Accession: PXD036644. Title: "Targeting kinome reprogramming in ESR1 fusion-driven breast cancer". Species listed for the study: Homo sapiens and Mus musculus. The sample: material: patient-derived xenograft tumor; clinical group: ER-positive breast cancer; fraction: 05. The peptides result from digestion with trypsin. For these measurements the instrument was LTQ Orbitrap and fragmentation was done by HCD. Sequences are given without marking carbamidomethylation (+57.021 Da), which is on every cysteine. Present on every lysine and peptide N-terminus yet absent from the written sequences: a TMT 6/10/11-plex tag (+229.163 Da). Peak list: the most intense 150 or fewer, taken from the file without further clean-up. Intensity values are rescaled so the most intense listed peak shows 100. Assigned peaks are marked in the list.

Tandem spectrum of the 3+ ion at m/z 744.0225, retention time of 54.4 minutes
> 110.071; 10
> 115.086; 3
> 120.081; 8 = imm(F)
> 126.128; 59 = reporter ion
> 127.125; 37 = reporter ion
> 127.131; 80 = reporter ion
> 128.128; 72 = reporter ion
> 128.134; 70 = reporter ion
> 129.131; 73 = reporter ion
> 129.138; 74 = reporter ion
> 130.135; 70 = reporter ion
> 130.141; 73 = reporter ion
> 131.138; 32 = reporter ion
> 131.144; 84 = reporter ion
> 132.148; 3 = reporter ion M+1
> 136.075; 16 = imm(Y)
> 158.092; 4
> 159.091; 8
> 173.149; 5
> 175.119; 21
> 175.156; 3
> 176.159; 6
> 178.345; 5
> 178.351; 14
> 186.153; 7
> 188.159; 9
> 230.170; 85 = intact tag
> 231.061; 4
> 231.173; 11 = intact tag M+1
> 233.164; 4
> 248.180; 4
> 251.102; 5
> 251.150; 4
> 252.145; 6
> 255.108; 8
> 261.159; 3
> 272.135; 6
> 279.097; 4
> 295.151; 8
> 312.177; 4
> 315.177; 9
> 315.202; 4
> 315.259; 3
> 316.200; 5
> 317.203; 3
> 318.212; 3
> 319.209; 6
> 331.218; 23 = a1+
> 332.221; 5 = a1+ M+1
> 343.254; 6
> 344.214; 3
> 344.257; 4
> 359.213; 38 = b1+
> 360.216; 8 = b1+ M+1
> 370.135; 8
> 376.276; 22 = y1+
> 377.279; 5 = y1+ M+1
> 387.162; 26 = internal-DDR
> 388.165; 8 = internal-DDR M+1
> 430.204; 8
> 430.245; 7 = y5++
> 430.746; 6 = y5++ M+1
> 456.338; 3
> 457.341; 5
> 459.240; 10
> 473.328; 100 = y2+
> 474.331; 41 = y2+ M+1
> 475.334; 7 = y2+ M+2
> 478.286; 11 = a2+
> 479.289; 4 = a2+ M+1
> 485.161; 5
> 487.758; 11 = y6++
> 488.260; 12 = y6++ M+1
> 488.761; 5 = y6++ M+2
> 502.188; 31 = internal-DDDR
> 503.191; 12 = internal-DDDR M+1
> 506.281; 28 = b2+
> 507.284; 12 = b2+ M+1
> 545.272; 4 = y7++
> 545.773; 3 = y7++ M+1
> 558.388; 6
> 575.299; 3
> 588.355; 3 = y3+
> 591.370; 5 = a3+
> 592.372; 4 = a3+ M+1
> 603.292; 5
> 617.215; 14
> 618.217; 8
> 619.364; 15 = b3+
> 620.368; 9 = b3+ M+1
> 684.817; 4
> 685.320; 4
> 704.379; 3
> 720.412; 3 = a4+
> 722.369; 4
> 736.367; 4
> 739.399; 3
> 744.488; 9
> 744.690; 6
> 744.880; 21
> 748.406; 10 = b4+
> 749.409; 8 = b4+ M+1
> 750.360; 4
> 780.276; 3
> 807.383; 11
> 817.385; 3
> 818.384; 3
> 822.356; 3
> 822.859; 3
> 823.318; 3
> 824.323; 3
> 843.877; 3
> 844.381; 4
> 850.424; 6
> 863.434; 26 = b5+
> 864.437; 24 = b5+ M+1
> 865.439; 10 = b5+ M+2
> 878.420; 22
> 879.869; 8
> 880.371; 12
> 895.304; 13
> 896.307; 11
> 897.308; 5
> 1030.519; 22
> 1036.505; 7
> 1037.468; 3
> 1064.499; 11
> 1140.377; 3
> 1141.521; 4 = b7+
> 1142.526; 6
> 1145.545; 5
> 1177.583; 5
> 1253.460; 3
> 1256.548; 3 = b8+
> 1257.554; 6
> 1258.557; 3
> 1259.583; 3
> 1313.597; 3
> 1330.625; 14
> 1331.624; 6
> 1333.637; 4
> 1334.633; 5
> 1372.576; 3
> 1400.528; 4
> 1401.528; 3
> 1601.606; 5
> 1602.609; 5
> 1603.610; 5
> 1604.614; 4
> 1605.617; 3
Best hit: EFLEDYDDDRDDPK (secure)
Calculated monoisotopic mass: 2229.0479 Da
Bond coverage: 11 of 13
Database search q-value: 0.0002
Observed mass: 2229.046 Da